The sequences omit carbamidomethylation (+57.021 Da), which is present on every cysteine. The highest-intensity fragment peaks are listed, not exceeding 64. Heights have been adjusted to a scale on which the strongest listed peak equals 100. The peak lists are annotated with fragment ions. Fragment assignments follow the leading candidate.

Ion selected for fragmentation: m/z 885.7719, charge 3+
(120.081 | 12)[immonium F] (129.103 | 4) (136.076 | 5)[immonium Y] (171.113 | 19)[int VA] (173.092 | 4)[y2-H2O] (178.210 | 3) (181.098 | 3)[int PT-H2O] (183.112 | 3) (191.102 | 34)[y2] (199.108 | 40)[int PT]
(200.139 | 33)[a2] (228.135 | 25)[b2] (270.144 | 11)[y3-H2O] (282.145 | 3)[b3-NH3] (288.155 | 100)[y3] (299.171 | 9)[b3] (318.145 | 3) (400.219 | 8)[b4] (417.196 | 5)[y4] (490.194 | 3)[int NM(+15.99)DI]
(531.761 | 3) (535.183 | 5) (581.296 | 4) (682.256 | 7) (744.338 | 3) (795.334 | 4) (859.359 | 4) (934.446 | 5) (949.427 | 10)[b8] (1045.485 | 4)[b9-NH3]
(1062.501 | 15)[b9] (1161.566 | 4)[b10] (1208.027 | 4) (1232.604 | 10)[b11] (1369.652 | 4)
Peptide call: NIATYEEQLVALFGTNM(+15.99)DIVEPTA (90%)
Modifications: oxidation on M17 | Molecular formula: C117H183N27O41S | Theoretical neutral mass: 2654.2785 Da | Mass error: +5.8 ppm | Explained intensity: 87% | Cleavages seen: 10 of 23 | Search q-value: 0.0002 | Protein's organism: Mus musculus | Residues whose order the peaks leave open: N1-I2, Y5-Q8, L12-V20, T23-A24

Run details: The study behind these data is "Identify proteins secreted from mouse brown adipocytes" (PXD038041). The sample analysed here came from Mus musculus. Experimental condition: strain: immortalized brown preadipocytes; material: conditioned medium of differentiated brown adipocytes; medium: serum-free medium, 24 h; extract: 3-kDa concentrated secreted proteins, in-gel tryptic digest. The proteins underwent trypsin digestion. These spectra were measured on Q Exactive.